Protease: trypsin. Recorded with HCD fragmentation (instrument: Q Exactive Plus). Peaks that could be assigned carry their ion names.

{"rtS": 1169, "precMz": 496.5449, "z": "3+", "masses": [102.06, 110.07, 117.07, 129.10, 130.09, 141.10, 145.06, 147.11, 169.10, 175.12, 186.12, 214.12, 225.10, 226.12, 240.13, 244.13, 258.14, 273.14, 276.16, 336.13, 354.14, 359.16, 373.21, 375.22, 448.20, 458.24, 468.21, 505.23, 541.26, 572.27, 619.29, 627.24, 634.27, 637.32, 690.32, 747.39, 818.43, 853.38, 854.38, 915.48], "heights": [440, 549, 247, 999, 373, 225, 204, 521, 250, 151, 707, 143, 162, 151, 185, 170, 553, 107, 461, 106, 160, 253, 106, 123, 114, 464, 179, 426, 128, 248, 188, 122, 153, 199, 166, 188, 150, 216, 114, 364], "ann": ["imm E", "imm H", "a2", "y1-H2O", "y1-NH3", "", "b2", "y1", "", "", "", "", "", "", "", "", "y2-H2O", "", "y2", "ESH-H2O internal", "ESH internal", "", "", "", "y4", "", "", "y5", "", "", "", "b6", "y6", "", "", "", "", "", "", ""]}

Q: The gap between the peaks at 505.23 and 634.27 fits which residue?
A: Gap of 129.04 observed, consistent with residue mass 129.04 for glutamate (E).

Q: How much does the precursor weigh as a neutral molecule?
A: Mass (neutral) 1486.613 Da, computed as (m/z − 1.00728) × 3.

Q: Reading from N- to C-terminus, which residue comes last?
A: Lysine (K).

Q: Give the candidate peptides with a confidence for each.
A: GSESHELNEGGDEK (prob. 99%)